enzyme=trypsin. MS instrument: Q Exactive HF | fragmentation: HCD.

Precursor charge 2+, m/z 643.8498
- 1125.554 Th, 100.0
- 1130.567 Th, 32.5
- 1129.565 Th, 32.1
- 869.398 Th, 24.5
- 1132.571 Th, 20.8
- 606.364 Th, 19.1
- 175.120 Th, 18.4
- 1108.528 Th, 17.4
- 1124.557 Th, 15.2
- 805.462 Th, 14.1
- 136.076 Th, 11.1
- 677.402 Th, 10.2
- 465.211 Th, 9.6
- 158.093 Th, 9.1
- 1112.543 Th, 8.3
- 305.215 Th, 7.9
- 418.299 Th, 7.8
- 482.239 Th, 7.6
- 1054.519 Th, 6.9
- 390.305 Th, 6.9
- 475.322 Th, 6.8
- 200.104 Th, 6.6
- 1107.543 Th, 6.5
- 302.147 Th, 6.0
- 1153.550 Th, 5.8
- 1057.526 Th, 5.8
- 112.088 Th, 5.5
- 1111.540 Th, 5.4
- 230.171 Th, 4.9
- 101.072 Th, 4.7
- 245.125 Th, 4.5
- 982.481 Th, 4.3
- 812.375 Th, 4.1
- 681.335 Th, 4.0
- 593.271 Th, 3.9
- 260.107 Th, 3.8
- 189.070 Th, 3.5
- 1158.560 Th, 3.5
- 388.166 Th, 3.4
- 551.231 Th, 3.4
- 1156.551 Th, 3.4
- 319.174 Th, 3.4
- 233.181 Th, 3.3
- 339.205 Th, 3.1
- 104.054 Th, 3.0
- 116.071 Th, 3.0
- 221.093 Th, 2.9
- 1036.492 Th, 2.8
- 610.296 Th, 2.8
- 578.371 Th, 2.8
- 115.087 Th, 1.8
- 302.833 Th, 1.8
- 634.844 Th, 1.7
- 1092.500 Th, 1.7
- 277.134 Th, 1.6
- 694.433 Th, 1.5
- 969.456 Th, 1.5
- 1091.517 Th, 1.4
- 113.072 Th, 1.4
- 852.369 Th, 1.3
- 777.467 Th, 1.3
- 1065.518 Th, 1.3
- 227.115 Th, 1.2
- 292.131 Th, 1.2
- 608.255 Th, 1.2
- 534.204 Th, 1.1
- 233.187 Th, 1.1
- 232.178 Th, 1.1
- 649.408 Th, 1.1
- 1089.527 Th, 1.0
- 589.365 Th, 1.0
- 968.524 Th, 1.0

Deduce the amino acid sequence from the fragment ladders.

Given a precursor m/z of 643.8498 and a charge of 2+, the neutral mass equals 1285.685 Da.

y ions read from the C-terminal end; the starting point is water plus a proton (19.018):
y1 175.120: +156.102 = R
y3 319.174: +144.054 = a gap consistent with G + S
y4 482.239: +163.065 = Y
y5 610.296: +128.057 = Q
y6 681.335: +71.039 = A
y7 812.375: +131.040 = M
y8 869.398: +57.023 = G
Step from the final y ion to the whole peptide (MH+): 417.29 = L/I with the terminal +304.21

Beginning at a proton (1.007), read the b ions from the N-terminus:
b1 418.299: +417.292 = L/I with the terminal +304.21
b2 475.322: +57.023 = G
b3 606.364: +131.042 = M
b4 677.402: +71.038 = A
b5 805.462: +128.060 = Q
b6 968.524: +163.062 = Y
From the end of the b ladder to the whole peptide (MH+, less water): 300.16 = a stretch that the mass alone does not identify

These steps get as far as [TMTpro]-LGMAQY<144.054>R, leaving the gaps open. I and L are not distinguished.

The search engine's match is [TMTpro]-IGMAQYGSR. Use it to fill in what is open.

144.054: GS, 144.053 by calculation
The whole peptide comes to 1285.677 Da, against 1285.685 measured.

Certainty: secure
Fragment ions: 175.12 is y1, 319.17 is y3, 482.24 is y4, 610.30 is y5, 681.34 is y6, 812.38 is y7, 869.40 is y8, 418.30 is b1, 475.32 is b2, 606.36 is b3, 677.40 is b4, 805.46 is b5, 968.52 is b6, 158.09 is y1-NH3, 245.13 is y2-NH3, 302.15 is y3-NH3, 465.21 is y4-NH3, 593.27 is y5-NH3, 852.37 is y8-NH3, 390.31 is a1, 578.37 is a3, 649.41 is a4, 777.47 is a5, 634.84 is precursor-H2O 2+, 260.11 is internal GMA, 388.17 is internal GMAQ, 101.07 is imm. Q, 104.05 is imm. M, 112.09 is imm. R-NH3, 136.08 is imm. Y, 305.22 is tag ion